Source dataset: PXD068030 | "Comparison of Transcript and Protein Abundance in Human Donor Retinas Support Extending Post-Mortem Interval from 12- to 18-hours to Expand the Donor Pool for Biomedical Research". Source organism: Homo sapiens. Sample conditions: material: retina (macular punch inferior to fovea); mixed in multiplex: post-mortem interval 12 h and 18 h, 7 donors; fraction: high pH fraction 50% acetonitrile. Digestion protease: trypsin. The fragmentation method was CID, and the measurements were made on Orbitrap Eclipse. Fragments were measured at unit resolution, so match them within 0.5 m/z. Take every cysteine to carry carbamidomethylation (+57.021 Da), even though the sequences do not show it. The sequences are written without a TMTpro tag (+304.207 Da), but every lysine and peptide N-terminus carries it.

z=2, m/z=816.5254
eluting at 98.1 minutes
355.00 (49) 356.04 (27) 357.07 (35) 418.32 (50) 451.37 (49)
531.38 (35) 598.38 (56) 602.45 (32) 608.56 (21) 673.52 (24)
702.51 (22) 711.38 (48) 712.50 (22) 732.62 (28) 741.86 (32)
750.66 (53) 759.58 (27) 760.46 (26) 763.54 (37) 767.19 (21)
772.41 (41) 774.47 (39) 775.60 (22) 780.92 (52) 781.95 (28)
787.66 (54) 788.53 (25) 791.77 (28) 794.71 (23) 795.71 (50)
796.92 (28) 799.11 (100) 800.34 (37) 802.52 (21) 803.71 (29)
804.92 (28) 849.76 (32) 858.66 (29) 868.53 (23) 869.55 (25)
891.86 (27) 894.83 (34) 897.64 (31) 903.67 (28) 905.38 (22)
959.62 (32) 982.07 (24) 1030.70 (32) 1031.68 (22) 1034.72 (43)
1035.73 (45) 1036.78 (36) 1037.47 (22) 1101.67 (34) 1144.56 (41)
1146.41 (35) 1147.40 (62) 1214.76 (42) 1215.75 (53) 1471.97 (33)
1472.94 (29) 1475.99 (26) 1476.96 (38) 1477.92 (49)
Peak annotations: 451.37: y1, 598.38: y2, 711.38: y3, 858.66: y4, 959.62: y5, 1030.70: y6, 1101.67: y7, 1214.76: y8, 418.32: b1, 531.38: b2, 602.45: b3, 673.52: b4, 774.47: b5, 1034.72: b7, 712.50: y3 13C, 775.60: b5 13C, 1031.68: y6 13C
Putative peptide: IIAATFLFK
P(correct): 0.99
Formula: C68[13C]14H132N12[15N]4O17 | Theoretical neutral mass: 1631.0307 Da | Precursor error: +3.4 ppm | Intensity explained: 27% | Measured neutral mass: 1631.036 Da